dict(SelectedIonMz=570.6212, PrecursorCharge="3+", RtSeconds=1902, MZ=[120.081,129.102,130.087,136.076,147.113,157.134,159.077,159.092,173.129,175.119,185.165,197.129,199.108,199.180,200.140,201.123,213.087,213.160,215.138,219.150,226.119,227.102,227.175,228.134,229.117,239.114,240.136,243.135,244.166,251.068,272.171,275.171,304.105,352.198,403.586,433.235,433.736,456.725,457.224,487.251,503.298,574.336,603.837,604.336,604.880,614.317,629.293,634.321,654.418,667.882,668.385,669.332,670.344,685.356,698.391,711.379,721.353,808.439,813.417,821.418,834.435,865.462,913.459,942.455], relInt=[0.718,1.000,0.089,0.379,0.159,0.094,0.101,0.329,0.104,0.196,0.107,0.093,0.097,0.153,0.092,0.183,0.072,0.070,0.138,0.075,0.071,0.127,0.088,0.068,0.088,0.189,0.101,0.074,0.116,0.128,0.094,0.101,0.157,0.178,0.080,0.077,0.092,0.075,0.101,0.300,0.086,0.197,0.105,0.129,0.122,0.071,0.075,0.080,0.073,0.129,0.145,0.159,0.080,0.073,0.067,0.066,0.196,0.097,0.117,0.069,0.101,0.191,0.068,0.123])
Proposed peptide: THLPGYVEDFEKFK
Probability correct: 0.99
Theoretical neutral mass: 1708.8461 Da; Explained intensity: 35%; Bonds covered: 7 of 13; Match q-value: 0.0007; Order not shown by the fragments: T1-H2, P4-Y6, F10-F13
Assigned peaks: {"120.081": "imm F", "129.102": "y1-H2O", "130.087": "y1-NH3", "136.076": "imm Y", "147.113": "y1", "239.114": "b2", "352.198": "b3", "669.332": "b6", "698.391": "y5", "813.417": "y6", "942.455": "y7"}

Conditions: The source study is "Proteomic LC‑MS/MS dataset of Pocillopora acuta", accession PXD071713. The sample comes from Pocillopora acuta. Experimental condition: material: whole larvae (pool of 10); time: planula larva. Enzymatic digestion was performed using trypsin. Fragmentation by HCD; spectra measured on Q Exactive HF.